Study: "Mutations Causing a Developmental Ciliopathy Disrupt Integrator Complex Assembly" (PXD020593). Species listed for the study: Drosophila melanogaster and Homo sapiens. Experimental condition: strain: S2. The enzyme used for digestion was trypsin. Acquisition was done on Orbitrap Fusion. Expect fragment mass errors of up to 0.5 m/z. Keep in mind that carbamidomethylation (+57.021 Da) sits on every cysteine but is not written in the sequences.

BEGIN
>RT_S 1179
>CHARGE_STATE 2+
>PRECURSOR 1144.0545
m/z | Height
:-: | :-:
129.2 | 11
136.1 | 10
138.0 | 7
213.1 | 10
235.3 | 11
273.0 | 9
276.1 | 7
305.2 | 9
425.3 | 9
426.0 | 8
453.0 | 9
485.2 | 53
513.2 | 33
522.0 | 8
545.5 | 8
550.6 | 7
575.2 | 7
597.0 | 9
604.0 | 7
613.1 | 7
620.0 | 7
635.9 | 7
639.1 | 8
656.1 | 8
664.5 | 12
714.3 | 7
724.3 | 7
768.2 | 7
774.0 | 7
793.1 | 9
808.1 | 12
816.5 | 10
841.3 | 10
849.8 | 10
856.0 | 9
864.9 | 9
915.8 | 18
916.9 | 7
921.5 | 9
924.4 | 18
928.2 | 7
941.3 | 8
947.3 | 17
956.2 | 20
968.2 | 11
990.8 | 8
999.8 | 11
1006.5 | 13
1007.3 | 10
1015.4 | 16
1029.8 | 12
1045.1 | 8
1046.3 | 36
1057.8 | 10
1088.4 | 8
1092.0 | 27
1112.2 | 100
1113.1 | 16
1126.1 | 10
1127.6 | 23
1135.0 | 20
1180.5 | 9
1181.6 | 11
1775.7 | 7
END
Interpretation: VIYHPNEDTVITGSPDM(ox)NIR 0.90
Mods: oxidation on M17
Intensity explained: 20%
Protein: Pre-mRNA-processing factor 19 (Prp19, Q7KLW9)
Residues: 271-290
Organism: Drosophila melanogaster
Neutral mass: 2286.094 Da
Fragment matches: 664.5 [y5], 1006.5 [y9], 213.1 [b2], 513.2 [b4], 724.3 [b6], 968.2 [b8], 485.2 [a4], 1135.0 [precursor-H2O^2], 136.1 [imm. Y]